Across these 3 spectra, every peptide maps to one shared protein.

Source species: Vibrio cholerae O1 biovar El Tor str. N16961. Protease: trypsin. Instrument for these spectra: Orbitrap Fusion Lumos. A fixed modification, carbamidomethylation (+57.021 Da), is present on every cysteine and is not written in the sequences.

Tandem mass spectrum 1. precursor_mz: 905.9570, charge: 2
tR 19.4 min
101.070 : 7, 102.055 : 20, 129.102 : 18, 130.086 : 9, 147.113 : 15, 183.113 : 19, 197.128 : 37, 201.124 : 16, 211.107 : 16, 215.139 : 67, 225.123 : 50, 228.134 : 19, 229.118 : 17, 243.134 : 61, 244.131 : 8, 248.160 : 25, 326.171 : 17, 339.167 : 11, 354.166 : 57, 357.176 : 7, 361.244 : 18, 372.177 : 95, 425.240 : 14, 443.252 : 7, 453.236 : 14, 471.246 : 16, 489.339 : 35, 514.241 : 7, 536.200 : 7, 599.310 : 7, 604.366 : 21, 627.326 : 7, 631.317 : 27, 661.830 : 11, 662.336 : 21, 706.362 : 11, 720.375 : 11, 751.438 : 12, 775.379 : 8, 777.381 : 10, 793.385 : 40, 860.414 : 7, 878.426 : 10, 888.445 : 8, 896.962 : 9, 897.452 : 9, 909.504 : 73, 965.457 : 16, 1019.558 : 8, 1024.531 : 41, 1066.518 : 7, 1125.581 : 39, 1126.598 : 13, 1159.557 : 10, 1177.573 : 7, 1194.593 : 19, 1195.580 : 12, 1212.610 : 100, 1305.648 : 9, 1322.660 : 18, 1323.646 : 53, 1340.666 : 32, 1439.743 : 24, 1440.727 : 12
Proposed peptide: ELEVQSTDGTFDKLTK
Estimated confidence: almost certain
Alternatives: -
Assigned peaks:
| m/z | ion |
|---|---|
| 1212.610 | y11 |
| 372.177 | b3 |
| 909.504 | y8 |
| 215.139 | a2 |
| 243.134 | b2 |
| 354.166 | b3-H2O |
| 1323.646 | y12-NH3 |
| 225.123 | b2-H2O |
| 1024.531 | y9 |
| 1125.581 | y10 |
| 489.339 | y4 |
| 1340.666 | y12 |
| 248.160 | y2 |
| 1439.743 | y13 |
| 604.366 | y5 |
| 102.055 | a1 |
| 228.134 | internal VQ |
| 1194.593 | y11-H2O |
| 1322.660 | y12-H2O |
| 361.244 | y3 |
| 129.102 | y1-H2O |
| 229.118 | internal EV |
| 471.246 | b4 |
| 201.124 | internal EV-CO |
| 211.107 | internal EV-H2O |
| 147.113 | y1 |
| 453.236 | b4-H2O |
| 751.438 | y6 |
| 1195.580 | y11-NH3 |
| 720.375 | y13^2+ |
| 339.167 | internal EVQ-H2O |
| 661.830 | y12-H2O^2+ |
| 897.452 | p-NH3^2+ |
| 130.086 | y1-NH3 |
| 244.131 | internal DK |
| 101.070 | immonium Q |
| 443.252 | a4 |
| 357.176 | internal EVQ |
| 599.310 | b5 |

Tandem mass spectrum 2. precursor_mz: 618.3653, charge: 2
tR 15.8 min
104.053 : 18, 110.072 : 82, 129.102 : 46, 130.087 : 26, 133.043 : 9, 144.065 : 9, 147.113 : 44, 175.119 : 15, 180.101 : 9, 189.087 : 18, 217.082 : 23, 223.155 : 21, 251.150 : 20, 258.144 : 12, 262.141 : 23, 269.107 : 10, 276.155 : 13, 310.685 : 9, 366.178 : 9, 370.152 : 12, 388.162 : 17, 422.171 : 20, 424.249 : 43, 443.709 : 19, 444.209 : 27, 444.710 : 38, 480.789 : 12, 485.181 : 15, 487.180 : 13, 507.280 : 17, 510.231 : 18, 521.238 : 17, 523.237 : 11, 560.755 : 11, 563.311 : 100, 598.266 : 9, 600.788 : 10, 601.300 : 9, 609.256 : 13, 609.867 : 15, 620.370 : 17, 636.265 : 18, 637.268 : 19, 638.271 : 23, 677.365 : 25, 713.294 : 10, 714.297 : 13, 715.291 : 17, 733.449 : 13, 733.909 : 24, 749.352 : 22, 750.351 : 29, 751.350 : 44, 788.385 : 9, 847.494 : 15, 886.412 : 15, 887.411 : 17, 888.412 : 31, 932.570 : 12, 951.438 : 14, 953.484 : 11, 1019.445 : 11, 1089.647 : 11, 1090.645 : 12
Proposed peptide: NRVHIINLEK
Estimated confidence: almost certain
Alternatives: -
Assigned peaks:
| m/z | ion |
|---|---|
| 110.072 | immonium H |
| 129.102 | y1-H2O |
| 147.113 | y1 |
| 424.249 | b7^2+ |
| 130.087 | y1-NH3 |
| 507.280 | b4 |
| 620.370 | b5 |
| 847.494 | b7 |
| 276.155 | y2 |
| 733.449 | b6 |
| 258.144 | y2-H2O |
| 480.789 | b8^2+ |
| 310.685 | b5^2+ |
Looks chimeric with: DTMHLDVCDK/2 at m/z 617.26, with b2 217.082, y2 262.141, y3 422.171, b4 485.181, y4 521.238, b5 598.266, y5 636.265, b6 713.294, y6 749.352, y7 886.412

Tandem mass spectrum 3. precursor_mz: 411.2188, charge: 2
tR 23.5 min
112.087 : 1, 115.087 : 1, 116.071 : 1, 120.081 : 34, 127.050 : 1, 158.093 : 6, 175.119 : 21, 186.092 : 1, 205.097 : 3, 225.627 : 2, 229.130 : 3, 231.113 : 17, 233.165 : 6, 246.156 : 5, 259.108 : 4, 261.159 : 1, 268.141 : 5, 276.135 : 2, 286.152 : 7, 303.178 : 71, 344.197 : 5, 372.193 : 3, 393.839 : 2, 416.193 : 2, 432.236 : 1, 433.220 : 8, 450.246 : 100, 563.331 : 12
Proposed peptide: [-17.0265]-QFIFGAR
Estimated confidence: almost certain
Alternatives: -
Assigned peaks:
| m/z | ion |
|---|---|
| 450.246 | y4 |
| 303.178 | y3 |
| 120.081 | immonium F |
| 175.119 | y1 |
| 231.113 | a2 |
| 563.331 | y5 |
| 433.220 | y4-NH3 |
| 286.152 | y3-NH3 |
| 158.093 | y1-NH3 |
| 233.165 | internal FI-CO |
| 246.156 | y2 |
| 344.197 | a3 |
| 259.108 | b2 |
| 205.097 | internal FG |
| 229.130 | y2-NH3 |
| 372.193 | b3 |
| 225.627 | y4^2+ |
| 276.135 | internal FGA |
| 432.236 | y4-H2O |
| 261.159 | internal FI |
| 112.087 | immonium R-NH3 |

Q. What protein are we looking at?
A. Small ribosomal subunit protein uS2 (rpsB, Q9KPV2).

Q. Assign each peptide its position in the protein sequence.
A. QFIFGAR (29-35), NRVHIINLEK (36-45), ELEVQSTDGTFDKLTK (116-131).

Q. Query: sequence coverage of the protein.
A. Residue count: 33 covered of 242 total (14%).